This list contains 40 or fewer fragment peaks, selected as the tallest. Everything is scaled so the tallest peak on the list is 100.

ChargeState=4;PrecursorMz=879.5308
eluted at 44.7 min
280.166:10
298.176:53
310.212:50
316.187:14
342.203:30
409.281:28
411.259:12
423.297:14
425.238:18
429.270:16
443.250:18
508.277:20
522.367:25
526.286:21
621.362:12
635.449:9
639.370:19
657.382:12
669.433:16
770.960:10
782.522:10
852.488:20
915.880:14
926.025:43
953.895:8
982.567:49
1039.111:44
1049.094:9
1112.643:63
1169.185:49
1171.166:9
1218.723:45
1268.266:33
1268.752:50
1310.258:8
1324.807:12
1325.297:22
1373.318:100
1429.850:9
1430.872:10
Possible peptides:
- DILTTLLPLVVLFLIFYFLIVRPQRQQQK: very strong
Mods: none; Calculated monoisotopic mass: 3514.0843 Da; Precursor mass error: +2.8 ppm; Species: Helicobacter pylori; Neutral mass: 3514.094 Da; Residues whose order the peaks leave open: D1-L3, T5-L6, F18-K29
Explained peaks:
internal LTT-H2O 298.176
internal PLV 310.212
internal LTT 316.187
b3 342.203
internal PLVV 409.281
internal LPLV 423.297
b4-H2O 425.238
internal ILTT 429.270
b4 443.250
internal PLVVL 522.367
b5-H2O 526.286
b6-H2O 639.370
b6 657.382
internal PLVVLF 669.433
y12^2+ 770.960
y13^2+ 852.488
y22^3+ 915.880
y14^2+ 926.025
y15^2+ 982.567
y16^2+ 1039.111
y17^2+ 1112.643
y18^2+ 1169.185
y19^2+ 1218.723
y20^2+ 1268.266
y21^2+ 1324.807
y22^2+ 1373.318
y23^2+ 1429.850

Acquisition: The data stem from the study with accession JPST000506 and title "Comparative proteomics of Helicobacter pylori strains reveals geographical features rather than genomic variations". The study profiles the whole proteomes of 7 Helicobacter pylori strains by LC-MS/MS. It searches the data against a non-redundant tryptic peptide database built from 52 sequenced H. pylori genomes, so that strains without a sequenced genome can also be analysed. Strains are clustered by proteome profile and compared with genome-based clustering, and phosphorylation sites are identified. Experimental condition: organism: Helicobacter pylori. Proteolysis was carried out with trypsin.